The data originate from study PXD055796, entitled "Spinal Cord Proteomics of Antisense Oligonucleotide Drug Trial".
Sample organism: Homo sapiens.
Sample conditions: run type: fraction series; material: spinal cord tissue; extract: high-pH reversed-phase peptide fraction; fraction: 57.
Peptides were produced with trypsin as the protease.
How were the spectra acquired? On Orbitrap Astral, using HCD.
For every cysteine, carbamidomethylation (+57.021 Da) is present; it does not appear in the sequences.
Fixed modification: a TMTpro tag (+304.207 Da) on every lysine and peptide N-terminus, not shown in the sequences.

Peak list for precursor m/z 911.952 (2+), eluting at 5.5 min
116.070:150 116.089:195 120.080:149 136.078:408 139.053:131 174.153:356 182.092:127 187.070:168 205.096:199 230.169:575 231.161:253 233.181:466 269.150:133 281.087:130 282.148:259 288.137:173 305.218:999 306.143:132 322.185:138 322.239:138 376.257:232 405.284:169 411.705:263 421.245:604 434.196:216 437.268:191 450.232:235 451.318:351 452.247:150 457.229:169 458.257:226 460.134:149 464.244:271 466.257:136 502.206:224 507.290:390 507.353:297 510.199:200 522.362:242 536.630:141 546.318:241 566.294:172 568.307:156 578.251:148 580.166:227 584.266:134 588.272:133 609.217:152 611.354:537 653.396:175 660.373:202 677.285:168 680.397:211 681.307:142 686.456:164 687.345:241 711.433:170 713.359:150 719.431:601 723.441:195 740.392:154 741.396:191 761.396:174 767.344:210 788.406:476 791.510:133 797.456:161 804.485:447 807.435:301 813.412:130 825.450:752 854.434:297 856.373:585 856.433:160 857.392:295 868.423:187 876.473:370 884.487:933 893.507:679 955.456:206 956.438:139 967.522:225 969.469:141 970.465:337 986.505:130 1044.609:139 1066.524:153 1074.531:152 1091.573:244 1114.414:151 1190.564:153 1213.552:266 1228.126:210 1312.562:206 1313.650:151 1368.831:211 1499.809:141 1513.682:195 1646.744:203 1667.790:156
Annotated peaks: 451.318 (y1 +K); 611.354 (y2 +C); 740.392 (y3 +E); 854.434 (y4 +N); 967.522 (y5 +I); 856.373 (b4); 969.469 (b5 +I); 566.294 (a2); 713.359 (a3); 120.080 (imm F)
Sequence: CEFDINECK
Est. probability: 90%
Cleavages seen: 5 of 8
Protein: Vitamin K-dependent protein S (PROS1, P07225)
Location: 154-162
Protein's organism: Homo sapiens
Residues the ladder does not order: C1-D4